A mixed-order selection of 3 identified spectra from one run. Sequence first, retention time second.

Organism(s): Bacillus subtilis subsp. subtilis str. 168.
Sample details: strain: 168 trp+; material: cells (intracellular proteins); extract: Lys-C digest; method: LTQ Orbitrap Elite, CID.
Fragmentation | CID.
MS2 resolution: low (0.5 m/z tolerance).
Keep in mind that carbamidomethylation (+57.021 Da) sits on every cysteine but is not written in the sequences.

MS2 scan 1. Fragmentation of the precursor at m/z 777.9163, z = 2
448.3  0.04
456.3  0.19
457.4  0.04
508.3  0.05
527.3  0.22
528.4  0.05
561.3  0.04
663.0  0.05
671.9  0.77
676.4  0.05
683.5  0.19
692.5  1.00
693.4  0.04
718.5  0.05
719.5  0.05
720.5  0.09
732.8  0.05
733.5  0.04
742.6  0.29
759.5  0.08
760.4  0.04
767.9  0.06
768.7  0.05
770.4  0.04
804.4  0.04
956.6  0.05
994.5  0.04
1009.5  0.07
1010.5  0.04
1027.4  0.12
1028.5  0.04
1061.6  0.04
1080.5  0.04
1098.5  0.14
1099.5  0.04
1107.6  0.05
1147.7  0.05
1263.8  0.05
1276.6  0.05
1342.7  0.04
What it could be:
  LVPLAEQGADLRIC: 99%
Fragment annotation:
448.3,y3
561.3,y4
671.9,y12^2
676.4,y5
733.5,b7-18
804.4,y7
994.5,b10
1061.6,y9
1107.6,b11
1263.8,b12
1342.7,y12
RT: 43.2 min

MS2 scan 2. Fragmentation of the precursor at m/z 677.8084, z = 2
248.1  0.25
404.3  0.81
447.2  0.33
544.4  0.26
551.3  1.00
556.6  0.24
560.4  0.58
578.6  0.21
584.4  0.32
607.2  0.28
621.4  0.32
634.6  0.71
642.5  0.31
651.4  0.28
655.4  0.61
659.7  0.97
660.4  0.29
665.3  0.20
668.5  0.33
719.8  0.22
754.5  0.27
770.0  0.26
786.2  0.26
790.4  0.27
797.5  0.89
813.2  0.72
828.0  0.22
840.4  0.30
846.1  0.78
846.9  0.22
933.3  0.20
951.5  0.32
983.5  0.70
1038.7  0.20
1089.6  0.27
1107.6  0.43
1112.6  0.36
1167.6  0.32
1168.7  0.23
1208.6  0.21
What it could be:
  EIEWDMFRTQ: 99%
Fragment annotation:
248.1,y2
404.3,y3
551.3,y4
655.4,b5-18
665.3,y5-17
797.5,y6
951.5,b7
983.5,y7
1089.6,b8-18
1107.6,b8
1112.6,y8
1208.6,b9
RT: 49.6 min

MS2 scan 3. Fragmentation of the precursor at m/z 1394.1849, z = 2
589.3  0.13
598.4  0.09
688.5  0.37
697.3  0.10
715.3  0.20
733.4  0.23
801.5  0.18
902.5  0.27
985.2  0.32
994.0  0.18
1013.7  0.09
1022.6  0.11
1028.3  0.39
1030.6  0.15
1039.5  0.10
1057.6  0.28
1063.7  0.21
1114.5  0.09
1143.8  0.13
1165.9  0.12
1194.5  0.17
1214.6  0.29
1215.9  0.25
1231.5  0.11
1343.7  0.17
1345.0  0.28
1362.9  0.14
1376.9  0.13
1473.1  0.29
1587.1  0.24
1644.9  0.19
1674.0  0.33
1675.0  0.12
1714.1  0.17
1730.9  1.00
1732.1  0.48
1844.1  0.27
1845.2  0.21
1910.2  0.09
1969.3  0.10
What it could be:
  VGDEGGFAPNLGSNEEALQTIVEAIEK: 99%
Fragment annotation:
589.3,y5
688.5,y6
715.3,b8-18
733.4,b8
801.5,y7
902.5,y8
1013.7,y9-17
1028.3,y19^2
1030.6,y9
1039.5,b11-18
1057.6,b11
1063.7,y20^2
1114.5,b12
1143.8,y10
1165.9,y22^2
1194.5,y23^2
1214.6,y11
1343.7,y12
1345.0,y26^2
1587.1,y14
1644.9,b17
1674.0,y15
1675.0,y15 13C
1714.1,y16-17
1730.9,y16
1844.1,y17
1845.2,y17 13C
RT: 66.1 min